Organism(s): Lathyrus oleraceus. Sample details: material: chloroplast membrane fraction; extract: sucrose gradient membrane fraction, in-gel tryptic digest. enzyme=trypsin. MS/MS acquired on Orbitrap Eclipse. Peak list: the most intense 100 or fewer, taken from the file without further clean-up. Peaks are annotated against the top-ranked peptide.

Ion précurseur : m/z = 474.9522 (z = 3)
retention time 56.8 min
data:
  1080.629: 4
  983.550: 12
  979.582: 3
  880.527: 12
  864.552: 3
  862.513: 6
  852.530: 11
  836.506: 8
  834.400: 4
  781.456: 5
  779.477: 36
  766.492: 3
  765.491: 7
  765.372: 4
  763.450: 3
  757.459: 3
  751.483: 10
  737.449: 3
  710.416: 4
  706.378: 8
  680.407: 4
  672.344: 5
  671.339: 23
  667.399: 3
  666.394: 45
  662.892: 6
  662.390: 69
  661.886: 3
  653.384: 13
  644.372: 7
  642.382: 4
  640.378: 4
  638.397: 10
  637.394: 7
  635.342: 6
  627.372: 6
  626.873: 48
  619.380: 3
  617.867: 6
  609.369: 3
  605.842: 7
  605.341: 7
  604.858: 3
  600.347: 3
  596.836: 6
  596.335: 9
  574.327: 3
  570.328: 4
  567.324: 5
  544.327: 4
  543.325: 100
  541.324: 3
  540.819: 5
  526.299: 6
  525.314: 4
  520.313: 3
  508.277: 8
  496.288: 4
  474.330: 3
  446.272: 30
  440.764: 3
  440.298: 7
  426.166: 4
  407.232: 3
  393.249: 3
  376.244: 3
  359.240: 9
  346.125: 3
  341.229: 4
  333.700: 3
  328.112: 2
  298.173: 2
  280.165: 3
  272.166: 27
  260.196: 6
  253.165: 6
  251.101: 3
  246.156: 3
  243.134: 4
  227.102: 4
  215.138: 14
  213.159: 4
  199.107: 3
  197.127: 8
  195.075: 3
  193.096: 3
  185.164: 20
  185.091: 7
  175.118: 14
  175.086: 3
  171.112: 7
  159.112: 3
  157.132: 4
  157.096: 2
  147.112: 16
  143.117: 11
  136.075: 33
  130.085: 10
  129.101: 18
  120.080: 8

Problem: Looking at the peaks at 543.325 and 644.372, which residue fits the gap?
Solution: gap=101.047; residue=threonine (T); residue mass=101.048

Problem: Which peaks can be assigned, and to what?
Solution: {"143.117": "a2", "157.096": "int. PS-CO", "171.112": "b2", "175.118": "y1", "185.091": "int. PS", "197.127": "int. LT-H2O", "199.107": "int. TP", "215.138": "int. LT", "227.102": "int. PE", "243.134": "int. EL", "246.156": "y2", "272.166": "y5^2", "280.165": "int. PSL-H2O", "298.173": "int. PSL", "333.700": "b6^2", "341.229": "y3-H2O", "359.240": "y3", "440.298": "b4", "440.764": "b8^2", "446.272": "y4", "496.288": "int. LRPE", "525.314": "y5-H2O", "526.299": "y5-NH3", "543.325": "y5", "544.327": "y5 13C", "570.328": "y10^2", "617.867": "y11-H2O^2", "626.873": "y11^2", "627.372": "y11^2 13C", "638.397": "a6", "644.372": "y6", "653.384": "y12-H2O^2", "662.390": "y12^2", "662.892": "y12^2 13C", "666.394": "b6", "667.399": "b6 13C", "751.483": "a7", "757.459": "y7", "779.477": "b7", "852.530": "a8", "862.513": "b8-H2O", "880.527": "b8", "983.550": "y9"}

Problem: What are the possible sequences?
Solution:
1. VALRPELTPSLAR 99%

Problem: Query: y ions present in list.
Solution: y1, y2, y3, y4, y5, y6, y7, y9, y10, y11 and y12.

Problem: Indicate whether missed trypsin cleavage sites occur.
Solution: No.